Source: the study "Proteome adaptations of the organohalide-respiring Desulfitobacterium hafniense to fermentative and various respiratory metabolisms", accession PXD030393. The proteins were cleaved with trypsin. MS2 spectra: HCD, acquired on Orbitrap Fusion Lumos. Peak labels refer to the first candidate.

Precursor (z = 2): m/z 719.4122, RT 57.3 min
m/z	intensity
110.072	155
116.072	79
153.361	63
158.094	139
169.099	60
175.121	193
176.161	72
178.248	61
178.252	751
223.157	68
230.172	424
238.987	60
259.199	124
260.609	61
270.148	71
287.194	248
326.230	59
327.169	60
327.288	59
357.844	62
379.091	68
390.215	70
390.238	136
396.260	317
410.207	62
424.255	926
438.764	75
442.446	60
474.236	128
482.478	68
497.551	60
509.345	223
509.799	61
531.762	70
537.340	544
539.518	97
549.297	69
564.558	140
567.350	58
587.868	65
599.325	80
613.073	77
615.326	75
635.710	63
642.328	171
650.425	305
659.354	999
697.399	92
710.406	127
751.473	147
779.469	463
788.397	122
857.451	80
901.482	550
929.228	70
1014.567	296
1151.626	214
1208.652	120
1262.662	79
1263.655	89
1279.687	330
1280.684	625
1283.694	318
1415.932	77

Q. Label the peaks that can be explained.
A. 110.072 = imm H; 158.094 = y1-NH3; 169.099 = PA internal; 175.121 = y1; 230.172 = whole tag; 259.199 = a1; 270.148 = PAT internal; 287.194 = b1; 327.169 = PATG internal; 390.215 = y4; 396.260 = a2; 424.255 = b2; 438.764 = b6++; 474.236 = y5-NH3; 509.345 = a3; 537.340 = b3; 642.328 = y7-NH3; 650.425 = b4; 659.354 = y7; 710.406 = precursor-H2O++; 751.473 = a5; 779.469 = b5; 788.397 = y8; 901.482 = y9; 1014.567 = y10; 1151.626 = y11

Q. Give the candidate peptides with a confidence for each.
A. (tmt)-GHILEPATGTGR [99%]

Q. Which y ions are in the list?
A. y1, y4, y7, y8, y9, y10 and y11.